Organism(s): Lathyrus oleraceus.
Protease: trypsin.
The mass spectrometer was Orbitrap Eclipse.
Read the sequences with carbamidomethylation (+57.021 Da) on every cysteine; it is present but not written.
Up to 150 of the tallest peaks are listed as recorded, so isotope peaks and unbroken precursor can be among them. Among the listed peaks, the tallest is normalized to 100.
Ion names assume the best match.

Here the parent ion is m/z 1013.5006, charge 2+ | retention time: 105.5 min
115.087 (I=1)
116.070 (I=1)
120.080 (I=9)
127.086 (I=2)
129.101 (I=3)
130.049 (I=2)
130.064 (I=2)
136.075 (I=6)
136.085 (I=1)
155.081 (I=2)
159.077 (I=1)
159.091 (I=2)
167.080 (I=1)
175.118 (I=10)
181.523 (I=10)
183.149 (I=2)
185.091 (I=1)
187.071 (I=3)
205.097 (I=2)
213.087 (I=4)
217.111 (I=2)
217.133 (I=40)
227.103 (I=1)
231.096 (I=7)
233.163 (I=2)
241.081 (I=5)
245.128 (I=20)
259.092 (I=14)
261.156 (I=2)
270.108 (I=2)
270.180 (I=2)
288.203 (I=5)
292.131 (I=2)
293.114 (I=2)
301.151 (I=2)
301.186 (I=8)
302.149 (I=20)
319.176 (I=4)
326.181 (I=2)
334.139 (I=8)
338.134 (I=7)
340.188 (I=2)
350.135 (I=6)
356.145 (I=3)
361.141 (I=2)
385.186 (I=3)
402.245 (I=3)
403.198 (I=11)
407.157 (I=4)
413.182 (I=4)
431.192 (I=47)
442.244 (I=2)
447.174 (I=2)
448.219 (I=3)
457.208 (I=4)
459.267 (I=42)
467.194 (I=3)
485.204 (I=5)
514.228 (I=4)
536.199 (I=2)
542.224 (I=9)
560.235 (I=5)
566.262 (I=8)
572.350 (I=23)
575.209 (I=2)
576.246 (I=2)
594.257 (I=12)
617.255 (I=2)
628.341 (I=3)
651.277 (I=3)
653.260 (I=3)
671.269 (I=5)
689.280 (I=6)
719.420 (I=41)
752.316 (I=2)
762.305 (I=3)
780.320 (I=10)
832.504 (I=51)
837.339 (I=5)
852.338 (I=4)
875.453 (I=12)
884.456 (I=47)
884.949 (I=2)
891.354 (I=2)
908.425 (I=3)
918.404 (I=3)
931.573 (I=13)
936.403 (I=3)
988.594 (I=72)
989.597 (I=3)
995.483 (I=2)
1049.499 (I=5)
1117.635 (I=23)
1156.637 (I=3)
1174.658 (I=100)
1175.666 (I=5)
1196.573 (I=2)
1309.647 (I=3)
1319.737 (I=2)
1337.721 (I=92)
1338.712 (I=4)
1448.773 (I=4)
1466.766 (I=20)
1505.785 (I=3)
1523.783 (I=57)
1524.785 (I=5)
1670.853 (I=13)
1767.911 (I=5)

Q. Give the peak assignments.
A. 175.118 is y1 | 288.203 is y2 | 402.245 is y3 | 459.267 is y4 | 572.350 is y5 | 719.420 is y6 | 832.504 is y7 | 931.573 is y8 | 988.594 is y9 | 1117.635 is y10 | 1174.658 is y11 | 1337.721 is y12 | 1466.766 is y13 | 1523.783 is y14 | 1670.853 is y15 | 1767.911 is y16 | 884.456 is y16 2+ | 259.092 is b2 | 356.145 is b3 | 560.235 is b5 | 689.280 is b6 | 852.338 is b7 | 442.244 is y4-NH3 | 1156.637 is y11-H2O | 1505.785 is y14-H2O | 875.453 is y16-H2O 2+ | 241.081 is b2-H2O | 338.134 is b3-H2O | 485.204 is b4-H2O | 542.224 is b5-H2O | 671.269 is b6-H2O | 891.354 is b8-H2O | 231.096 is a2 | 159.077 is internal GE-CO | 187.071 is internal GE | 205.097 is internal FG | 217.133 is internal PF-CO | 227.103 is internal EP | 245.128 is internal PF | 270.180 is internal GVL | 293.114 is internal EY | 302.149 is internal PFG | 334.139 is internal FGE | 350.135 is internal GEY | 407.157 is internal GEYG | 431.192 is internal EPFG | 594.257 is internal PFGEY | 651.277 is internal PFGEYG | 120.080 is immonium F | 136.075 is immonium Y | 989.597 is y9 M+1 | 1175.666 is y11 M+1 | 1524.785 is y14 M+1

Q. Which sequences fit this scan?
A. EEPFGEYGEGVLFIGNLR (prob. 99%)

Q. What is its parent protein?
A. Zinc metalloprotease egy1 (KIW84_032921, A0A9D5B2Z6, Pisum sativum), residues 149 to 166.

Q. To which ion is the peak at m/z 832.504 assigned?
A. Ion: y7. m/z: 832.504. Corresponds to the last 7 residues (LFIGNLR), charge 1+.

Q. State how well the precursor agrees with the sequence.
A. The deviation from the calculated m/z of 1013.4995 is +1.1 ppm.

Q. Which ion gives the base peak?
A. That's y11 at m/z 1174.658, in other words the last 11 residues (GEGVLFIGNLR), charge 1+.